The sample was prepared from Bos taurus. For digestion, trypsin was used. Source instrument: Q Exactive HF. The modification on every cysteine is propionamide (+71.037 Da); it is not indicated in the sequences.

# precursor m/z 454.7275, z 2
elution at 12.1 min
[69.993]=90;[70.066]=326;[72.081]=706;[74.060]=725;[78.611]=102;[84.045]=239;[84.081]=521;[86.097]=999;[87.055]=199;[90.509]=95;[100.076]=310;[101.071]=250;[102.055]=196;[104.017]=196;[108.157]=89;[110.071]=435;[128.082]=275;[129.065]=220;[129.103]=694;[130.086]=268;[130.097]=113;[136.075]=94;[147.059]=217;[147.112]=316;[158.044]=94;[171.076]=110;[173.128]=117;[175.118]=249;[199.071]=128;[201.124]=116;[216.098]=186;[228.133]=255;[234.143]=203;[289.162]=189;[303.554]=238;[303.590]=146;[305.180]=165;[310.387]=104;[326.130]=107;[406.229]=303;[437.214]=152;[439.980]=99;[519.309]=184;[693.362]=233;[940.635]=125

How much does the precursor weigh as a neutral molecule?
Taking the proton mass 1.00728 off the m/z and then multiplying by 2 gives 907.440 Da.

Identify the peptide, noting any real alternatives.
TNCLTASK (confidence 99%)

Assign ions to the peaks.
  147.11 y1 +K
  234.14 y2 +S
  305.18 y3 +A
  406.23 y4 +T
  519.31 y5 +L
  693.36 y6 +C
  216.10 b2 +TN
  129.10 y1-18
  130.09 y1-17
  199.07 b2-17
  74.06 a1
  84.08 imm. K-17
  86.10 imm. L/I
  87.06 imm. N

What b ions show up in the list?
b2.